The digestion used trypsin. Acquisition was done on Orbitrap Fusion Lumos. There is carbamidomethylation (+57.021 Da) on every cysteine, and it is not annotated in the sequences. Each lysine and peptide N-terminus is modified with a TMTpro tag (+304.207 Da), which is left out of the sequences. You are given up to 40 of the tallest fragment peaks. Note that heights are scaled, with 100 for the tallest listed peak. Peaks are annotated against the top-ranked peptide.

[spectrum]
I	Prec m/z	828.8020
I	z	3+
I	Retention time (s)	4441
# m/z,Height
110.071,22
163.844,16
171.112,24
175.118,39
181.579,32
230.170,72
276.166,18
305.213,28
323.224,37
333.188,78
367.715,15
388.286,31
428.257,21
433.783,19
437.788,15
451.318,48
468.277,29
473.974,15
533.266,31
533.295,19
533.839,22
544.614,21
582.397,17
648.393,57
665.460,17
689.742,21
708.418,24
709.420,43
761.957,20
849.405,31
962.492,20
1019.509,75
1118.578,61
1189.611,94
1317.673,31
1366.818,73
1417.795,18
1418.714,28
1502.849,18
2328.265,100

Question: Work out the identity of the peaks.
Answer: 1189.611: y12; 333.188: y3; 1019.509: y10; 1366.818: b7; 1118.578: y11; 648.393: b6++; 175.118: y1; 533.266: y5; 1317.673: y13; 849.405: y8; 1418.714: y14; 305.213: tag ion; 171.112: int AV; 533.839: b4++; 761.957: b9++; 962.492: y9; 433.783: b2++; 276.166: y2

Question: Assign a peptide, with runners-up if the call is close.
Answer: KESLTQAVGLSTQAEGTR, 0.99

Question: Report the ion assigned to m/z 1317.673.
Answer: m/z 1317.673 corresponds to y13, i.e. the last 13 residues (QAVGLSTQAEGTR), charge 1+.

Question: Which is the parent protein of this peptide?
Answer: Nucleoporin NUP188 (Nup188, Q6ZQH8), residues 1638 to 1655.

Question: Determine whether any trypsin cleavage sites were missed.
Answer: 1, after K1.